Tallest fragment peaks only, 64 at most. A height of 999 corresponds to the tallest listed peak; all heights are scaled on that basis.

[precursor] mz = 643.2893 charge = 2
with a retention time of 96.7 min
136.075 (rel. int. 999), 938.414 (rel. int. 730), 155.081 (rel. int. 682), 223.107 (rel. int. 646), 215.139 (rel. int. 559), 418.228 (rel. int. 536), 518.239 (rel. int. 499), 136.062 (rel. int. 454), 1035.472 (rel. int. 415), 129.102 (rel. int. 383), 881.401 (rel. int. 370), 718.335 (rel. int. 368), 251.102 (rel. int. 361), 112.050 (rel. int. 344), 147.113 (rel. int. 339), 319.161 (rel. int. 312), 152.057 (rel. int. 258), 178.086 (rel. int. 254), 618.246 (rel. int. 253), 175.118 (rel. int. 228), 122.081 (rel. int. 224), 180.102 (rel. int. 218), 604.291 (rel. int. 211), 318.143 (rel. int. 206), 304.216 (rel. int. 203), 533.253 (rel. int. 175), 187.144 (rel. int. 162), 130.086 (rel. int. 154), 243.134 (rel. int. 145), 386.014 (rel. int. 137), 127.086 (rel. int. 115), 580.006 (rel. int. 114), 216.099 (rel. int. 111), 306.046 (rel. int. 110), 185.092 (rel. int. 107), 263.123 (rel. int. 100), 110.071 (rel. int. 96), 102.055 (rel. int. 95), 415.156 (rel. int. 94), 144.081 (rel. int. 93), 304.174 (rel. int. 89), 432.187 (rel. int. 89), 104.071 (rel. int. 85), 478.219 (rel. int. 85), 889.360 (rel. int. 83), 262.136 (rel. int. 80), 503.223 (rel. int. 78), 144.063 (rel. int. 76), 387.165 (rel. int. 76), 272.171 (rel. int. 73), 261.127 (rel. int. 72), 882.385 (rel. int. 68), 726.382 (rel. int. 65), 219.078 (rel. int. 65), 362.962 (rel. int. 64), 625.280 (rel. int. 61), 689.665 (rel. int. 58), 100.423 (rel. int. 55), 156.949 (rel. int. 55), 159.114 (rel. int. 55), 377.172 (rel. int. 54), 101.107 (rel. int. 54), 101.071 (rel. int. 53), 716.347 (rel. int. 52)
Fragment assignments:
101.107 → imm(K)
127.086 → internal PG-CO
129.102 → y(1)-H2O
130.086 → y(1)-NH3
136.075 → imm(Y)
147.113 → y(1)
155.081 → internal PG
185.092 → internal SP
223.107 → a(2)
251.102 → b(2)
262.136 → y(2)
318.143 → internal PGY
319.161 → y(3)
387.165 → b(4)-H2O
418.228 → y(4)
432.187 → internal PGYN
503.223 → internal PGYNA
518.239 → y(10)++
533.253 → y(5)
604.291 → y(6)
618.246 → internal PGYNAD
718.335 → y(7)
881.401 → y(8)
938.414 → y(9)
1035.472 → y(10)
Shortlist:
- YSPGYNADVGDK (secure, 99%)
Modified residues: none
Formula: C56H80N14O21
Monoisotopic mass: 1284.5622 Da
Error: +1.4 ppm
Bond coverage: 10 of 11
Species: Callithrix jacchus

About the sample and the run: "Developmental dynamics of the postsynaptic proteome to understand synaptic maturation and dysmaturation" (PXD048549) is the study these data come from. The study's record names Callithrix jacchus and Mus musculus. Cleavage enzyme: trypsin. Mass spectrometer: Q Exactive HF-X. Fragmentation method: HCD.